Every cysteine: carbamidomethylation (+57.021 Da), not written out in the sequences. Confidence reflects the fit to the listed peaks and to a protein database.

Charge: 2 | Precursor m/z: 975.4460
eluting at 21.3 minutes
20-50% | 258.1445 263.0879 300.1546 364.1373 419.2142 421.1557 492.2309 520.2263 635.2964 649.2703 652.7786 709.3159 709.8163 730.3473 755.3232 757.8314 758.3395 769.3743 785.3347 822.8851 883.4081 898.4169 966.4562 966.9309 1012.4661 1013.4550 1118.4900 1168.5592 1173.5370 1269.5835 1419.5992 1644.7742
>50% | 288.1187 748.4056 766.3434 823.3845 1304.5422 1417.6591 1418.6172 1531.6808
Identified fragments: 258.14: EK internal; 263.09: b2; 288.12: y3-18; 300.15: GEL internal; 364.14: b3; 419.21: y4; 421.16: b4; 492.23: a5; 520.23: b5; 649.27: b6; 652.78: b12^2; 709.32: b13^2; 709.82: b13^2 isotope; 757.83: b14-17^2; 758.34: b14-17^2 isotope; 766.34: b14^2; 822.89: b15^2; 823.38: b15^2 isotope; 966.93: precursor-17^2; 1118.49: b10; 1173.54: y11; 1304.54: b12; 1531.68: b14; 1644.77: b15
Possible peptides:
1. MMTGVEKPDEGELNIGET: almost certain
PTMs: none
Formula: C80H132N20O32S2
Intensity explained: 65%
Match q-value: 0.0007
Specificity: one end was not made by the enzyme

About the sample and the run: Sampled organism(s): Myxococcus xanthus. Experimental condition: material: cells; treatment: biotin 100 µM and cephalexin 35 µg/ml; time: 4 h; medium: 1% CTT liquid medium; extract: streptavidin enrichment of biotinylated proteins, on-bead tryptic digest. The protease here was trypsin. Fragmentation by HCD; spectra measured on Orbitrap Exploris 480.